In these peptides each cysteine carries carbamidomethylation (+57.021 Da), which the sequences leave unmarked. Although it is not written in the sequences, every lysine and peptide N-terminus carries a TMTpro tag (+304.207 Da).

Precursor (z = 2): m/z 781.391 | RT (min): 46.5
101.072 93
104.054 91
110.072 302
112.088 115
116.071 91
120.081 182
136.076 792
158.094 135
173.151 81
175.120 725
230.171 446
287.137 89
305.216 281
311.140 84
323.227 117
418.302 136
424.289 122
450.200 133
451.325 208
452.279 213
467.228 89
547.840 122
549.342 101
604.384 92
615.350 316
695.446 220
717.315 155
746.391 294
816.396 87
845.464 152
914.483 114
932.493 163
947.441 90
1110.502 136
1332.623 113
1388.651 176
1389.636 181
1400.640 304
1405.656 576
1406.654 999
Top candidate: FYMVSYYER
Chance of being right: 0.99
Chemical formula: C68[13C]7H105N13[15N]2O19S; Calculated mass: 1560.7607 Da; Share of listed intensity explained: 50%; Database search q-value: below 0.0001; Protein match: WD repeat-containing protein 7 (Wdr7, Q920I9); Protein positions: 1355-1363; Protein's organism: Mus musculus; Neutral mass: 1560.767 Da
Labelled peaks: Imm-M 104.054; Imm-R-17 112.088; Imm-F 120.081; Imm-Y 136.076; y1-17 158.094; y1 175.120; y2-17 287.137; cleaved tag 305.216; a1 424.289; y3-17 450.200; b1 452.279; y3 467.228; b2 615.350; y5 717.315; b3 746.391; y6 816.396; b4 845.464; b5-18 914.483; b5 932.493; y7 947.441; y8 1110.502

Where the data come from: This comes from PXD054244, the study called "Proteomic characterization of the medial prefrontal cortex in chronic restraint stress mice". The sample was obtained from Mus musculus. The sample: material: medial prefrontal cortex. The protease used was trypsin. The experiment used Orbitrap Fusion Lumos as its mass spectrometer.